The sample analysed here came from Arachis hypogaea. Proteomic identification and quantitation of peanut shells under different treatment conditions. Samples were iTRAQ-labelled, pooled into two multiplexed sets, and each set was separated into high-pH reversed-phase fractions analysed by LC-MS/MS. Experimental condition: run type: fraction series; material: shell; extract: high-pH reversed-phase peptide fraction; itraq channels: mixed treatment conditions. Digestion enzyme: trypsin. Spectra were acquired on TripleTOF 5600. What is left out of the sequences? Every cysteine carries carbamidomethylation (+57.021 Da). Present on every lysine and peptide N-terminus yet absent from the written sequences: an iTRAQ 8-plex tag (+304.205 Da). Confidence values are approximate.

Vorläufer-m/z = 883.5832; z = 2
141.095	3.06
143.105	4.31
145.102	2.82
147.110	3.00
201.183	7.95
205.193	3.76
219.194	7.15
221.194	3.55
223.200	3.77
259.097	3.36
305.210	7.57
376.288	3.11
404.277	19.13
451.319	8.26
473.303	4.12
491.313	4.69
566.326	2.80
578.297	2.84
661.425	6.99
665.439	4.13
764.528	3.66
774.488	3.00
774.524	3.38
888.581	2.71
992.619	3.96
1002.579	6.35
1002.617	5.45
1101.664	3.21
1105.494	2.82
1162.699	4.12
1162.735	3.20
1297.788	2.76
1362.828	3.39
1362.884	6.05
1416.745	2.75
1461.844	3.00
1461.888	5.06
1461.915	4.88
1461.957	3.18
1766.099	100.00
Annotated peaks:
whole tag	305.210
a1	376.288
b1	404.277
y1	451.319
b2-18	473.303
b2	491.313
b4	661.425
y3	665.439
y4	764.528
b5	774.488
y6	992.619
b7	1002.617
b8	1101.664
y8	1162.735
b10-18	1297.788
y10	1362.828
Best hit: VSIGILDVTLK
Certainty: 99%
Modified residues: only the fixed ones
Chemical formula: C67[13C]14H144N18[15N]2O22
Intensity explained: 31%
Bond coverage: 8 of 10
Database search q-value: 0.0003
Protein match: Peptidyl-prolyl cis-trans isomerase (Ahy_A09g041391, A0A445BCM2)
Position in protein: 217-227
Species: Arachis hypogaea
Precursor neutral mass: 1765.152 Da